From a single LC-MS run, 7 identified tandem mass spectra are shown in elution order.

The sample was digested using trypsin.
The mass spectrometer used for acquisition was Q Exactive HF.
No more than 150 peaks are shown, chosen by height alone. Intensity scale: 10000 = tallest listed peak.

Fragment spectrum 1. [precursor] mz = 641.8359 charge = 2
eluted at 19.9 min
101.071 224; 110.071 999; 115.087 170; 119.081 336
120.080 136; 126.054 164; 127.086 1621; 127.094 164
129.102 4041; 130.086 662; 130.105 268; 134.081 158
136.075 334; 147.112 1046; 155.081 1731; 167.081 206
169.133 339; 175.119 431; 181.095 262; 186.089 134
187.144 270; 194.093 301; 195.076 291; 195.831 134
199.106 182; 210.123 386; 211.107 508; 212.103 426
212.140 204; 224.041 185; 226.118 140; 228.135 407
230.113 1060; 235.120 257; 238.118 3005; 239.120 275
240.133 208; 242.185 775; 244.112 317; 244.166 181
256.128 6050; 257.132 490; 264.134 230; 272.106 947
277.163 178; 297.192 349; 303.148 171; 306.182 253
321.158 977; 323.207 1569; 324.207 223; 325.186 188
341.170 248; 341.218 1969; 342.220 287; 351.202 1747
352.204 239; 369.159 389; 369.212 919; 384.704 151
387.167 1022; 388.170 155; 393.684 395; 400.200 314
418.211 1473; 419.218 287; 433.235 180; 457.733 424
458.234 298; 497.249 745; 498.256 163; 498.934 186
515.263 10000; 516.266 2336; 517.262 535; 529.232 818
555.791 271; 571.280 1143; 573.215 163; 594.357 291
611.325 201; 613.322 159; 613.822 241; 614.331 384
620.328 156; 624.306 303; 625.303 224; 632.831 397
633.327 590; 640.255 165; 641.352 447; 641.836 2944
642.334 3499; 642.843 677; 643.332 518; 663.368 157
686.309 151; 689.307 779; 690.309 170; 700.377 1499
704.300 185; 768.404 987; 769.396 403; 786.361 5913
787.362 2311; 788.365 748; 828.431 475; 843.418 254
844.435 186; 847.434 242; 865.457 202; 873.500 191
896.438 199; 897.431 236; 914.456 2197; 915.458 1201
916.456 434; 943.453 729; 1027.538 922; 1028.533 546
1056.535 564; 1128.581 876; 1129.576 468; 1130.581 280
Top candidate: GPTIKPC[+71.0371]PPC[+71.0371]K
Estimated confidence: probable, 90%
Fragment annotation: y(1)+ +K (147.112) | y(2)+ +C[+71.0371] (321.158) | y(3)+ +P (418.211) | y(4)+ +P (515.263) | y(5)+ +C[+71.0371] (689.307) | y(6)+ +P (786.361) | y(6)++ (393.684) | y(7)+ +K (914.456) | y(7)++ (457.733) | y(8)+ +I (1027.538) | y(9)+ +T (1128.581) | y(10)++ +P (613.322) | b(2)+ +GP (155.081) | b(3)+ +T (256.128) | b(4)+ +I (369.212) | b(6)+ +KP (594.357) | b(7)+ +C[+71.0371] (768.404) | b(7)++ (384.704) | b(8)+ +P (865.457) | b(8)++ (433.235) | y(1)-H2O+ (129.102) | y(1)-NH3+ (130.086) | y(2)-H2O+ (303.148) | y(3)-H2O+ (400.200) | y(4)-H2O+ (497.249) | y(7)-NH3+ (897.431) | y(9)-H2O++ (555.791) | b(3)-H2O+ (238.118) | b(4)-H2O+ (351.202) | a(2)+ (127.086) | a(3)+ (228.135) | a(4)+ (341.218) | parent-H2O++ (632.831) | parent++ (641.836) | internal-PT-H2O (181.095) | internal-PT (199.106) | internal-IK (242.185) | internal-PC[+71.0371]-CO (244.112) | internal-PC[+71.0371] (272.106) | internal-PC[+71.0371]P (369.159) | internal-PC[+71.0371]PPC[+71.0371] (640.255) | y(1)-H2O+ iso1 (130.105) | b(3)-H2O+ iso1 (239.120) | b(3)+ iso1 (257.132) | a(4)+ iso1 (342.220) | b(4)-H2O+ iso1 (352.204) | y(3)+ iso1 (419.218) | y(7)++ iso1 (458.234) | y(4)-H2O+ iso1 (498.256) | y(4)+ iso1 (516.266) | parent-H2O++ iso1 (633.327) | parent++ iso1 (642.334) | y(5)+ iso1 (690.309) | y(6)+ iso1 (787.362) | y(6)+ iso2 (788.365) | y(7)+ iso1 (915.458) | y(7)+ iso2 (916.456) | y(8)+ iso1 (1028.533) | y(9)+ iso1 (1129.576) | y(9)+ iso2 (1130.581)

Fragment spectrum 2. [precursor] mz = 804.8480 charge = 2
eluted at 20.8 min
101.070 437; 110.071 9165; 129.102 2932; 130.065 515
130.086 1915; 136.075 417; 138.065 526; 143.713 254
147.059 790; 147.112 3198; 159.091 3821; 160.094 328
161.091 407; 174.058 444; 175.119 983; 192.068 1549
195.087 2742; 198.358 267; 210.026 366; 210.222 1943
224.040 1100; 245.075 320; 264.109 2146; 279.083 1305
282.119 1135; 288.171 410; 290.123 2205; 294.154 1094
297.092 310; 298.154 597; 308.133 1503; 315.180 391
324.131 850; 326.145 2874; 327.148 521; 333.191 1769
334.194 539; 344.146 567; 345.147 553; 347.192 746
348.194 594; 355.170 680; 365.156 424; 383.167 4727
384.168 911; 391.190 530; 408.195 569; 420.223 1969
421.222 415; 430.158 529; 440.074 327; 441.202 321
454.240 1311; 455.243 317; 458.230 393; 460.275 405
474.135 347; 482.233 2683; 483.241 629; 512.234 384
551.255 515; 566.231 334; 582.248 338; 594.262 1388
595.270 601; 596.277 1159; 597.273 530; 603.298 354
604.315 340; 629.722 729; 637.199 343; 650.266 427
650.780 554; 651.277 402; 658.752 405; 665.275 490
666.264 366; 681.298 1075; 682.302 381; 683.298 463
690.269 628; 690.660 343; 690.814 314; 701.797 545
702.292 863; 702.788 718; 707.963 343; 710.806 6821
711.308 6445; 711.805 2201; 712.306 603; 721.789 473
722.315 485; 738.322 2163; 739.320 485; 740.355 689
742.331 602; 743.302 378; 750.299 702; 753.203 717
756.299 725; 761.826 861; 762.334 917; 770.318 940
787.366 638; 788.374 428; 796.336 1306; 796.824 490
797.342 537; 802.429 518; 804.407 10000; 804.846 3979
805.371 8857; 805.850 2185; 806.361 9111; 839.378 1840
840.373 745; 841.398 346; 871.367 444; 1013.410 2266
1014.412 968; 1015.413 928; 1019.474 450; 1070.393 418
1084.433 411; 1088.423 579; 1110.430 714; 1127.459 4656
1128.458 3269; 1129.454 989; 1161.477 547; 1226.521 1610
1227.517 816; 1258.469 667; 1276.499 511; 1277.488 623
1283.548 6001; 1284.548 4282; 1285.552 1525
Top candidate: STHGVNC[+71.0371]TGSC[+71.0371]SWK
Estimated confidence: probable, 90%
Fragment annotation: y(1)+ +K (147.112) | y(2)+ +W (333.191) | y(3)+ +S (420.223) | y(4)+ +C[+71.0371] (594.262) | y(5)+ +S (681.298) | y(6)+ +G (738.322) | y(7)+ +T (839.378) | y(8)+ +C[+71.0371] (1013.410) | y(9)+ +N (1127.459) | y(10)+ +V (1226.521) | y(11)+ +G (1283.548) | y(12)++ +H (710.806) | b(3)+ +STH (326.145) | b(4)+ +G (383.167) | b(5)+ +V (482.233) | b(6)+ +N (596.277) | b(7)+ +C[+71.0371] (770.318) | b(8)+ +T (871.367) | b(12)+ (1276.499) | y(1)-H2O+ (129.102) | y(1)-NH3+ (130.086) | y(2)-H2O+ (315.180) | y(9)-NH3+ (1110.430) | y(12)-H2O++ (701.797) | y(12)-NH3++ (702.292) | b(3)-H2O+ (308.133) | b(4)-H2O+ (365.156) | a(2)+ (161.091) | a(3)+ (298.154) | a(4)+ (355.170) | a(5)+ (454.240) | a(7)+ (742.331) | parent-NH3++ (796.336) | parent++ (804.846) | internal-HG (195.087) | internal-HGV (294.154) | internal-HGVN (408.195) | immonium H (110.071) | immonium W (159.091) | immonium W iso1 (160.094) | b(3)+ iso1 (327.148) | y(2)+ iso1 (334.194) | b(4)+ iso1 (384.168) | a(5)+ iso1 (455.243) | y(4)+ iso1 (595.270) | y(5)+ iso1 (682.302) | y(12)-NH3++ iso1 (702.788) | y(12)++ iso1 (711.308) | y(12)++ iso2 (711.805) | y(12)++ iso3 (712.306) | y(6)+ iso1 (739.320) | y(8)+ iso1 (1014.412) | y(8)+ iso2 (1015.413) | y(9)+ iso1 (1128.458) | y(9)+ iso2 (1129.454) | y(10)+ iso1 (1227.517) | y(11)+ iso1 (1284.548) | y(11)+ iso2 (1285.552)

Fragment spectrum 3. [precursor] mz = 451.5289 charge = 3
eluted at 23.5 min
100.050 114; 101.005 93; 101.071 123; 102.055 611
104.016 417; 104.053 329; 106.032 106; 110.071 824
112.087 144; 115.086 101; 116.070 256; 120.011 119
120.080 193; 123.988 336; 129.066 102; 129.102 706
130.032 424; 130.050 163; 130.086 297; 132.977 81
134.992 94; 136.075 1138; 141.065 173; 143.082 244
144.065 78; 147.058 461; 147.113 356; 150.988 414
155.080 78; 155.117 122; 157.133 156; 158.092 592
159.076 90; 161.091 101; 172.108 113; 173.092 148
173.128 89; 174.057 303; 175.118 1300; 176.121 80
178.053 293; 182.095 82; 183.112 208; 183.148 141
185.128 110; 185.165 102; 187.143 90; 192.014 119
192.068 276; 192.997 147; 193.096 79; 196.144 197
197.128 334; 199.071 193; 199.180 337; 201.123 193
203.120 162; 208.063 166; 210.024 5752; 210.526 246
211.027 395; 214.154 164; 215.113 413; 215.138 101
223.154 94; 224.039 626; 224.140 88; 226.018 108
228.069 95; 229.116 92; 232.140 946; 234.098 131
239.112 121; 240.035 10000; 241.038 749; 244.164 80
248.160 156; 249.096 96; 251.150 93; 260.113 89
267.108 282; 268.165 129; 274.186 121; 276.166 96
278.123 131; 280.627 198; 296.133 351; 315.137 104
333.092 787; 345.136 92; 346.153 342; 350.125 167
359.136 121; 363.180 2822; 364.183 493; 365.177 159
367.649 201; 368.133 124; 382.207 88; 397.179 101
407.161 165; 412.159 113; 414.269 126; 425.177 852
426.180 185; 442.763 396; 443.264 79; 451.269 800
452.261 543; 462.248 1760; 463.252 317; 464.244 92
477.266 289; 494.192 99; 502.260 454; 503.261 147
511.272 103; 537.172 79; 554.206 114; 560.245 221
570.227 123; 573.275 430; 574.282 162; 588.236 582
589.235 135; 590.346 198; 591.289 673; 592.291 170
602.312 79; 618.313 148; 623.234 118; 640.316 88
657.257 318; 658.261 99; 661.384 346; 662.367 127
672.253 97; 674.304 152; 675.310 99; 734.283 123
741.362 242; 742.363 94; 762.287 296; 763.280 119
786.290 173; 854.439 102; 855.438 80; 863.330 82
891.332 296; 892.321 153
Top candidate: GTHEYC[+71.0371]EVMGR
Estimated confidence: probable, 90%
Fragment annotation: y(1)+ +R (175.118) | y(2)+ +G (232.140) | y(3)+ +M (363.180) | y(3)++ (182.095) | y(4)+ +V (462.248) | y(5)+ +E (591.289) | b(2)+ +GT (159.076) | b(3)+ +H (296.133) | b(4)+ +E (425.177) | b(5)+ +Y (588.236) | b(6)+ +C[+71.0371] (762.287) | b(7)+ +E (891.332) | y(1)-NH3+ (158.092) | y(2)-NH3+ (215.113) | y(3)-NH3+ (346.153) | y(5)-H2O+ (573.275) | b(2)-H2O+ (141.065) | b(3)-H2O+ (278.123) | b(4)-H2O+ (407.161) | b(5)-H2O+ (570.227) | a(4)+ (397.179) | a(5)+ (560.245) | a(7)+ (863.330) | immonium E (102.055) | immonium M (104.053) | immonium H (110.071) | immonium R-NH3 (112.087) | immonium Y (136.075) | y(1)+ iso1 (176.121) | y(3)+ iso1 (364.183) | b(4)+ iso1 (426.180) | y(4)+ iso1 (463.252) | y(5)-H2O+ iso1 (574.282) | b(5)+ iso1 (589.235) | y(5)+ iso1 (592.291)

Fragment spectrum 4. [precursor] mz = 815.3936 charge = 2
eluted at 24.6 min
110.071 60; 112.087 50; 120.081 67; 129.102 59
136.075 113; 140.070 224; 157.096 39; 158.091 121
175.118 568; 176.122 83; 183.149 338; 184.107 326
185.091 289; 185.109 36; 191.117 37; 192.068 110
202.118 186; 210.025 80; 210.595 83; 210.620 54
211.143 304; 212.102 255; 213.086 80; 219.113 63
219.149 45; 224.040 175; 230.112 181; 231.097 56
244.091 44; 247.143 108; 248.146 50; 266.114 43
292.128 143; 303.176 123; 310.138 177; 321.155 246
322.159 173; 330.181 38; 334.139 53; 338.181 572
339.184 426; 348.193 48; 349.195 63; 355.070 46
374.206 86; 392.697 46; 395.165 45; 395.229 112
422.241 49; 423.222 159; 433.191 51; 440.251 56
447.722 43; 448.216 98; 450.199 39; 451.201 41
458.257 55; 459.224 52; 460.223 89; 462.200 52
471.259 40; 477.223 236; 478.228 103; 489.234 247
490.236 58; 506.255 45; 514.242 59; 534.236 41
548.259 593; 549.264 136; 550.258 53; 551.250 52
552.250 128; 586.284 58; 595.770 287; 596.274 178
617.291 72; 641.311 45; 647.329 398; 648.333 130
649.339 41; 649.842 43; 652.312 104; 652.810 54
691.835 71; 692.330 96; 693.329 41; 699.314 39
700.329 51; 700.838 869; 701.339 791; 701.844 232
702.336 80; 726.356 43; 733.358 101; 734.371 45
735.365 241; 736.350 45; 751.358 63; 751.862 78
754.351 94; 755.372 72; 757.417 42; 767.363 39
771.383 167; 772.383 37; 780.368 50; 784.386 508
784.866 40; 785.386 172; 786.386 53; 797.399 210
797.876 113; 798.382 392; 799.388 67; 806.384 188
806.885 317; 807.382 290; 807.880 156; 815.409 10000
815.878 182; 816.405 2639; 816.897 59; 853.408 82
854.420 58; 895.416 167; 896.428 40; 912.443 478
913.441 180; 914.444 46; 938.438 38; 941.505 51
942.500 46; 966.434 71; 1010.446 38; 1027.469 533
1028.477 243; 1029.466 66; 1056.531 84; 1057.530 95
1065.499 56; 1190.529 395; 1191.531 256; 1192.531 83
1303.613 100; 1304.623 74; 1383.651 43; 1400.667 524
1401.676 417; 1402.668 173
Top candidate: QTPLYDQHVAC[+71.0371]GAR
Estimated confidence: probable, 90%
Fragment annotation: y(1)+ +R (175.118) | y(3)+ +GA (303.176) | y(4)+ +C[+71.0371] (477.223) | y(5)+ +A (548.259) | y(6)+ +V (647.329) | y(7)+ +H (784.386) | y(7)++ (392.697) | y(8)+ +Q (912.443) | y(9)+ +D (1027.469) | y(9)++ (514.242) | y(10)+ +Y (1190.529) | y(10)++ (595.770) | y(11)+ +L (1303.613) | y(11)++ (652.312) | y(12)+ +P (1400.667) | y(12)++ (700.838) | y(13)++ +T (751.358) | b(2)+ +QT (230.112) | b(4)+ +PL (440.251) | y(1)-NH3+ (158.091) | y(7)-NH3+ (767.363) | y(8)-NH3+ (895.416) | y(8)-NH3++ (448.216) | y(9)-NH3+ (1010.446) | y(12)-NH3+ (1383.651) | y(12)-H2O++ (691.835) | y(12)-NH3++ (692.330) | b(2)-H2O+ (212.102) | b(2)-NH3+ (213.086) | b(3)-NH3+ (310.138) | b(4)-H2O+ (422.241) | b(4)-NH3+ (423.222) | b(5)-NH3+ (586.284) | b(6)-H2O+ (700.329) | b(8)-NH3+ (966.434) | b(9)-NH3+ (1065.499) | a(2)+ (202.118) | parent-H2O++ (806.384) | parent-NH3++ (806.885) | internal-PL-CO (183.149) | internal-PL (211.143) | internal-DQ (244.091) | internal-PLY (374.206) | internal-PLYD (489.234) | internal-PLYDQ (617.291) | internal-PLYDQH (754.351) | immonium H (110.071) | immonium R-NH3 (112.087) | immonium Y (136.075) | y(1)+ iso1 (176.122) | y(4)+ iso1 (478.228) | internal-PLYD iso1 (490.236) | y(5)+ iso1 (549.264) | y(10)++ iso1 (596.274) | y(6)+ iso1 (648.333) | y(6)+ iso2 (649.339) | y(11)++ iso1 (652.810) | y(12)++ iso1 (701.339) | y(12)++ iso2 (701.844) | y(13)++ iso1 (751.862) | y(7)+ iso1 (785.386) | y(7)+ iso2 (786.386) | parent-NH3++ iso1 (807.382) | parent-NH3++ iso2 (807.880) | y(8)+ iso1 (913.441) | y(8)+ iso2 (914.444) | y(9)+ iso1 (1028.477) | y(10)+ iso1 (1191.531) | y(10)+ iso2 (1192.531) | y(11)+ iso1 (1304.623) | y(12)+ iso1 (1401.676) | y(12)+ iso2 (1402.668)

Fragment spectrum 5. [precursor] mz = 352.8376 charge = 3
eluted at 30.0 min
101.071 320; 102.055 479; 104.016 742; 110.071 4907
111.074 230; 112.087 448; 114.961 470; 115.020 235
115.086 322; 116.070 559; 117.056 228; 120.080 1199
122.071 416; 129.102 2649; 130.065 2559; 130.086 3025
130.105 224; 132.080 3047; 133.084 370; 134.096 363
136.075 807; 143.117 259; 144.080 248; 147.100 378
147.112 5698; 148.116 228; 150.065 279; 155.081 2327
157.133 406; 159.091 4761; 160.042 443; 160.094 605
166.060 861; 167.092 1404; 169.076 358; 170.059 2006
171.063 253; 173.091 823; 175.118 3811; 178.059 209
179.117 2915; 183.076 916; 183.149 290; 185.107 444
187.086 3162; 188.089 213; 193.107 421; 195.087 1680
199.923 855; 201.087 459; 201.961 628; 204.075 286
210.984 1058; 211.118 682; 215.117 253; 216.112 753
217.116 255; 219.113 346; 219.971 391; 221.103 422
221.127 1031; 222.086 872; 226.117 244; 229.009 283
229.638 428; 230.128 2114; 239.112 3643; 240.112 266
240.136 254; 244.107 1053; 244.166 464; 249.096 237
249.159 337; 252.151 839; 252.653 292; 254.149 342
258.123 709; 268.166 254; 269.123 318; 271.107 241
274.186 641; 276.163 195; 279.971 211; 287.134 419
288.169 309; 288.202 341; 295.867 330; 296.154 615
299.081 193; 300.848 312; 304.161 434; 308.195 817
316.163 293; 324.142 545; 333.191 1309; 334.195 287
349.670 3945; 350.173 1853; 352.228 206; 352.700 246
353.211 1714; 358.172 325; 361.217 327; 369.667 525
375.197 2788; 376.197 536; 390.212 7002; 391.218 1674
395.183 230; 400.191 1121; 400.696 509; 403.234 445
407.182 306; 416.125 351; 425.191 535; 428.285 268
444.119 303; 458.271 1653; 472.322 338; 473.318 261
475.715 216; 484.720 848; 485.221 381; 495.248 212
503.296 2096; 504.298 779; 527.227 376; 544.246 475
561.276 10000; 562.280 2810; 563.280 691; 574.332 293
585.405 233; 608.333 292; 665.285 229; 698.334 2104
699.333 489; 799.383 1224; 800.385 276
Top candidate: AWTHWAER
Estimated confidence: confident, 99%
Modifications: none
Fragment annotation: y(1)+ +R (175.118) | y(2)+ +E (304.161) | y(3)+ +A (375.197) | y(4)+ +W (561.276) | y(5)+ +H (698.334) | y(5)++ (349.670) | y(6)+ +T (799.383) | y(6)++ (400.191) | b(2)+ +AW (258.123) | y(2)-NH3+ (287.134) | y(3)-NH3+ (358.172) | y(4)-NH3+ (544.246) | y(7)-NH3++ (484.720) | b(2)-H2O+ (240.112) | a(2)+ (230.128) | internal-HWA (395.183) | internal-WTH-H2O (407.182) | internal-WTH (425.191) | immonium E (102.055) | immonium H (110.071) | immonium R-NH3 (112.087) | immonium W (159.091) | immonium H iso1 (111.074) | immonium W iso1 (160.094) | y(5)++ iso1 (350.173) | y(3)+ iso1 (376.197) | y(6)++ iso1 (400.696) | y(7)-NH3++ iso1 (485.221) | y(4)+ iso1 (562.280) | y(4)+ iso2 (563.280) | y(5)+ iso1 (699.333) | y(6)+ iso1 (800.385)

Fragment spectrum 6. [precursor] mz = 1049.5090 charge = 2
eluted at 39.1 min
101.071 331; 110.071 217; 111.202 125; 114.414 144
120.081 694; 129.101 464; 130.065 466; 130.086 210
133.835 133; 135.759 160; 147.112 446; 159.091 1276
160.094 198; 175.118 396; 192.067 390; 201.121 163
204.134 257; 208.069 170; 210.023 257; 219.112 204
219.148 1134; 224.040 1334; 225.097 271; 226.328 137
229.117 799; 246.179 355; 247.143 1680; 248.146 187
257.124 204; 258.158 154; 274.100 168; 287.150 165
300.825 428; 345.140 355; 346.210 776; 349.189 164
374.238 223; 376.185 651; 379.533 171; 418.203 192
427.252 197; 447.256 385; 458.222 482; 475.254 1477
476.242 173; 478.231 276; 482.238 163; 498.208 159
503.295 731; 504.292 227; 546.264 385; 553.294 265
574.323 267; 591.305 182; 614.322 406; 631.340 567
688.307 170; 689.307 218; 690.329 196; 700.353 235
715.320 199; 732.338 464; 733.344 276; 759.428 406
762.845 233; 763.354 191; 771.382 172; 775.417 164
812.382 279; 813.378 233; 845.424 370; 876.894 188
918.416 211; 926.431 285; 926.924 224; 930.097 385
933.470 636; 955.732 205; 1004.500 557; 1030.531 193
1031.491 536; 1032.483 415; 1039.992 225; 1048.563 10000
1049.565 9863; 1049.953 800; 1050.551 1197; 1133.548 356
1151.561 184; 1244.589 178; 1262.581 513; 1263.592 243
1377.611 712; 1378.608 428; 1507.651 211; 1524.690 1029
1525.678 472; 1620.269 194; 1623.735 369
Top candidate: VFVEVFDEEAC[+71.0371]KQEQVK
Estimated confidence: probable, 90%
Fragment annotation: y(1)+ +K (147.112) | y(2)+ +V (246.179) | y(3)+ +Q (374.238) | y(5)+ +QE (631.340) | y(6)+ +K (759.428) | y(7)+ +C[+71.0371] (933.470) | y(8)+ +A (1004.500) | y(9)+ +E (1133.548) | y(10)+ +E (1262.581) | y(11)+ +D (1377.611) | y(11)++ (689.307) | y(12)+ +F (1524.690) | y(12)++ (762.845) | y(13)+ +V (1623.735) | y(13)++ (812.382) | y(14)++ +E (876.894) | y(15)++ +V (926.431) | b(2)+ +VF (247.143) | b(3)+ +V (346.210) | b(4)+ +E (475.254) | b(5)+ +V (574.323) | y(1)-H2O+ (129.101) | y(1)-NH3+ (130.086) | y(5)-NH3+ (614.322) | y(10)-H2O+ (1244.589) | y(12)-NH3+ (1507.651) | b(15)-NH3++ (918.416) | a(2)+ (219.148) | a(4)+ (447.256) | internal-VE-CO (201.121) | internal-VE (229.117) | internal-FVE (376.185) | immonium Q (101.071) | immonium F (120.081) | b(2)+ iso1 (248.146) | y(15)++ iso1 (926.924) | y(10)+ iso1 (1263.592) | y(11)+ iso1 (1378.608)

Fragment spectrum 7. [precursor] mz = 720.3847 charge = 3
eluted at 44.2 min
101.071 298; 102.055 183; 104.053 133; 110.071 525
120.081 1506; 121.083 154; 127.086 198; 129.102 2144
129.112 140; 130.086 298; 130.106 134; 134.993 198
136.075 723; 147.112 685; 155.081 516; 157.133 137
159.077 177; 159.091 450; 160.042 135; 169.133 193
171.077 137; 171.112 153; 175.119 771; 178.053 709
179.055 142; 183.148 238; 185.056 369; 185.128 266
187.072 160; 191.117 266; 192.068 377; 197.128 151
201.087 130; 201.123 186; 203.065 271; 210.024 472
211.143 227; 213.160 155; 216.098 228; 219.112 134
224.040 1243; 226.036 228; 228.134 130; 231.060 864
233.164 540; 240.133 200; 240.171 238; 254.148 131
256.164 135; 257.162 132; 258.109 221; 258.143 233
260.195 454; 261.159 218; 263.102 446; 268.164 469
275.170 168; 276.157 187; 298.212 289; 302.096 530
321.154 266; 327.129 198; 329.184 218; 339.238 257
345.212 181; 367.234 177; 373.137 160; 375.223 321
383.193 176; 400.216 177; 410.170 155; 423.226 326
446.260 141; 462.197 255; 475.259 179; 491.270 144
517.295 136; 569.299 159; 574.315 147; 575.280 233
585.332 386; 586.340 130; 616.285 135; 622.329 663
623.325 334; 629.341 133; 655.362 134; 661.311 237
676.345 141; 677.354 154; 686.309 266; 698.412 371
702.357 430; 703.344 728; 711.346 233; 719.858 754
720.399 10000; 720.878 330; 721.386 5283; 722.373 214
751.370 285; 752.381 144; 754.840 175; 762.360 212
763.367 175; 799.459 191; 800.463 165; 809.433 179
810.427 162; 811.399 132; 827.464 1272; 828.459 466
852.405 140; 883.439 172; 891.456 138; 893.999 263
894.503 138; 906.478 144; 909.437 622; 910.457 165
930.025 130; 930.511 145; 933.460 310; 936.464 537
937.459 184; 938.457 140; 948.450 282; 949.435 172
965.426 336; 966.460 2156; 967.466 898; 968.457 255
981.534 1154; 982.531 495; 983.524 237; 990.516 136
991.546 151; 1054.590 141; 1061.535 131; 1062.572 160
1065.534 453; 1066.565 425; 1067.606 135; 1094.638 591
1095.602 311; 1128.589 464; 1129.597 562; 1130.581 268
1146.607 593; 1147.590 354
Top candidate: IRVTDIEPGLVGGTEFSNVR
Estimated confidence: confident, 99%
Modifications: none
Fragment annotation: y(1)+ +R (175.119) | y(4)+ +SNV (475.259) | y(5)+ +F (622.329) | y(6)+ +E (751.370) | y(8)+ +GT (909.437) | y(9)+ +G (966.460) | y(10)+ +V (1065.534) | b(5)+ (585.332) | b(6)+ +I (698.412) | b(7)+ +E (827.464) | b(9)+ +PG (981.534) | b(9)++ (491.270) | y(2)-NH3+ (257.162) | y(9)-H2O+ (948.450) | y(9)-NH3+ (949.435) | y(14)-H2O++ (722.373) | y(18)-H2O++ (936.464) | b(2)-NH3++ (127.086) | a(7)+ (799.459) | internal-GGT (216.098) | internal-PGL (268.164) | internal-PGLV (367.234) | immonium E (102.055) | immonium F (120.081) | immonium R (129.112) | immonium F iso1 (121.083) | b(5)+ iso1 (586.340) | a(7)+ iso1 (800.463) | y(9)+ iso1 (967.466) | b(9)+ iso1 (982.531)